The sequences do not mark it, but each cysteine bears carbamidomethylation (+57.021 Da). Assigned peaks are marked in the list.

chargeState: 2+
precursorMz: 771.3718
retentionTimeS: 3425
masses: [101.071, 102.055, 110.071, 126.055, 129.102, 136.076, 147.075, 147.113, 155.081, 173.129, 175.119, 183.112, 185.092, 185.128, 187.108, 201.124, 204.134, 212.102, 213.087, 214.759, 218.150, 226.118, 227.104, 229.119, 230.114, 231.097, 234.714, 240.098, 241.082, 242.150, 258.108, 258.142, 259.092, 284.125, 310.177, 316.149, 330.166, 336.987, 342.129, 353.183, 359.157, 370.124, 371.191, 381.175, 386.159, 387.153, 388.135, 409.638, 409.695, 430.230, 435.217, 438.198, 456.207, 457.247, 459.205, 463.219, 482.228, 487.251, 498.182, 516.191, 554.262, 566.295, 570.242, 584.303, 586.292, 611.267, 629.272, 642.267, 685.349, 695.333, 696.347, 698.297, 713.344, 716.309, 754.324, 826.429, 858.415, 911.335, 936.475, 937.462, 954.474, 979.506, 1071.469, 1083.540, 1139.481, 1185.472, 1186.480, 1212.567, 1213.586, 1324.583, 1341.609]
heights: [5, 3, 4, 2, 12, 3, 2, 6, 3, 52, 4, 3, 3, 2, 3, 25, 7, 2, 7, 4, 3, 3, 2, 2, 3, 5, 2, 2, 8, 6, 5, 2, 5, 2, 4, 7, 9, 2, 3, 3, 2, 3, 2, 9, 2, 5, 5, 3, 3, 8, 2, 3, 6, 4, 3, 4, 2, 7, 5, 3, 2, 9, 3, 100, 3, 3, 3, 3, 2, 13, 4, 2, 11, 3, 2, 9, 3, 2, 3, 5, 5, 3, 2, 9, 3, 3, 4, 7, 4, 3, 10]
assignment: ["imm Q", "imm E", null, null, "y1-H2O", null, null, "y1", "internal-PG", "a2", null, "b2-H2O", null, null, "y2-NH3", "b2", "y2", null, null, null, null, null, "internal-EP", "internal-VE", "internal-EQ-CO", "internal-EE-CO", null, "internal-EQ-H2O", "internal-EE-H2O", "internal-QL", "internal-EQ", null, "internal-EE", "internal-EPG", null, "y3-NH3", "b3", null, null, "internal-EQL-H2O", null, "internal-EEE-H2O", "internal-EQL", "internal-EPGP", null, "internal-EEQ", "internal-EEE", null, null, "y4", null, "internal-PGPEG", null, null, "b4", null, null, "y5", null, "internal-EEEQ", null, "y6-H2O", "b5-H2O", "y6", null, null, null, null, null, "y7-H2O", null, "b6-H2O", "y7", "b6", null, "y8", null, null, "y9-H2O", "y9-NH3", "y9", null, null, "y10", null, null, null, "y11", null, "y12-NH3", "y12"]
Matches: {"TVEEEQLEPGPEGK": "very high"}
Formula: C65H104N16O27
Precursor error: +2.2 ppm
Share of listed intensity explained: 76%
Backbone bonds with an ion: 11 of 13
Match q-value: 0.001
From protein: Class II aldolase/adducin N-terminal domain-containing protein (DPMN_165753, A0A9D4ITJ5)
Position in protein: 453-466
Peptide ends: one end was not made by the enzyme

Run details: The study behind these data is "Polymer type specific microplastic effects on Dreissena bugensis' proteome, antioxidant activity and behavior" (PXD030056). Species of origin: Dreissena rostriformis bugensis. Sample conditions: material: digestive gland. The protease here was trypsin. Source instrument: Q Exactive HF-X.